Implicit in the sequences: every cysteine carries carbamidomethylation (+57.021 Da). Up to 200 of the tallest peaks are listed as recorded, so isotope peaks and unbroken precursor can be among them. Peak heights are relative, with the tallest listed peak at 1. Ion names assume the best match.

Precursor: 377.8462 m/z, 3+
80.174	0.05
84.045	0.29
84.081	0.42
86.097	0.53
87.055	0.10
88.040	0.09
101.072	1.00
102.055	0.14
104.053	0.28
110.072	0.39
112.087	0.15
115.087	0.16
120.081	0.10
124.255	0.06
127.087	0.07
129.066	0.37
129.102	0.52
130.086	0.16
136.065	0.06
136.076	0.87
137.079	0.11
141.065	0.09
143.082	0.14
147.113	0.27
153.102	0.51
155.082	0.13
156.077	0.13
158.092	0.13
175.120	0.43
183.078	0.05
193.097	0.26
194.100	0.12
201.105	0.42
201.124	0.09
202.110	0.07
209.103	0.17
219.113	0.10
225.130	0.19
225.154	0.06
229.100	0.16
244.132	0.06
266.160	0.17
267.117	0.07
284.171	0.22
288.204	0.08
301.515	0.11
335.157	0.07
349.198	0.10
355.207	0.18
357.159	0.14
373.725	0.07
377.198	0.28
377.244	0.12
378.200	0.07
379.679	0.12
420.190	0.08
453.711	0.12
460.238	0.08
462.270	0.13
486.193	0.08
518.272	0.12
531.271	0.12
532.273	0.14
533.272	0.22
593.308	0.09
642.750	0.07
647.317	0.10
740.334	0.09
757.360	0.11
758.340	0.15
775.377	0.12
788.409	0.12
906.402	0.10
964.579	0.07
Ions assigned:
E-H2O immonium: 84.045
K-NH3 immonium: 84.081
a2: 101.072
E immonium: 102.055
M immonium: 104.053
H immonium: 110.072
b2: 129.066
y1-H2O: 129.102
y1-NH3: 130.086
Y immonium: 136.076
Y immonium isotope: 137.079
y1: 147.113
y2-H2O: 266.160
y2: 284.171
y3: 355.207
b4: 357.159
y6-NH3++: 379.679
y7++: 453.711
y4: 518.272
y5: 647.317
y6-H2O: 757.360
y6-NH3: 758.340
y6: 775.377
Best hit: GAPMQEYAHK
Probability: 0.99
Modifications: none | Formula: C49H74N14O15S | Calculated mass: 1130.5179 Da | Error: -1.0 ppm | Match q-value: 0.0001 | Observed mass: 1130.517 Da | Order taken from the database: G1-A2

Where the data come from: Organism: Streptomyces peucetius subsp. caesius. The sample was digested using trypsin. MS instrument: Q Exactive HF | fragmentation: HCD.